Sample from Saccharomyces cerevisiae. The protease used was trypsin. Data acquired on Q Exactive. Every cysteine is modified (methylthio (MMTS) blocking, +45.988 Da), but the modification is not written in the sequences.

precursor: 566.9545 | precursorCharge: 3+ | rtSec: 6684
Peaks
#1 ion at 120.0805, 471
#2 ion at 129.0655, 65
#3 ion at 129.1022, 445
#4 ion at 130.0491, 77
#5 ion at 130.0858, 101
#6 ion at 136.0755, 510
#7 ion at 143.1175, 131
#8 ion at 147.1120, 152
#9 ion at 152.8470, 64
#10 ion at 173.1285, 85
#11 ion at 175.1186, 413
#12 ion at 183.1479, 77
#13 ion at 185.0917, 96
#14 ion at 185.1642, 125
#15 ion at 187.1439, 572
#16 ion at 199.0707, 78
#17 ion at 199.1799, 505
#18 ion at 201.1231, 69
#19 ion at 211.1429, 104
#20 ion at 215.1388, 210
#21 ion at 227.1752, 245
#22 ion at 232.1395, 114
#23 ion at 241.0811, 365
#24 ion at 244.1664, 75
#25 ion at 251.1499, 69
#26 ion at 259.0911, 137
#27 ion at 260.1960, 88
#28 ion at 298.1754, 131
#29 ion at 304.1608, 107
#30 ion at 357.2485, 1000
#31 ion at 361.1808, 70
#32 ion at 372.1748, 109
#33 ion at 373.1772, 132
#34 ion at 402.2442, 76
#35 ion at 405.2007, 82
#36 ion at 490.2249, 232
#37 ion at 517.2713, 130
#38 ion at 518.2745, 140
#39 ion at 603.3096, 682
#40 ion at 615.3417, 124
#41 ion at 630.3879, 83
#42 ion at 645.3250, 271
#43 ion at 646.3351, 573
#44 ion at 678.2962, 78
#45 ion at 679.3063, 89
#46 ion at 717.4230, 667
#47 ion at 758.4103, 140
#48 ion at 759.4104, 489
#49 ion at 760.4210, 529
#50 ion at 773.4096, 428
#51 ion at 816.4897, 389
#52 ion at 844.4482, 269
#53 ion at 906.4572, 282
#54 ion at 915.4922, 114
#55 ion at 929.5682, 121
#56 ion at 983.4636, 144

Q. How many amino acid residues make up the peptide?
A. The peptide is 16 residues long.

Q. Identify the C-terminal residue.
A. Arginine, i.e. R.

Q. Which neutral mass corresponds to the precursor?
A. 1697.842 Da, where the mass equals 3 times (m/z − 1.00728).

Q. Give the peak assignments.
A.
y(1): 175.1186
y(2): 232.1395
b(2): 251.1499
y(3): 361.1808
y(4): 490.2249
y(5): 603.3096
y(7): 773.4096
y(8): 844.4482
y(9): 915.4922
b(10): 983.4636

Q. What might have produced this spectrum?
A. HLGLM(ox)DTAAGILEEGR
Chance of being right: 99%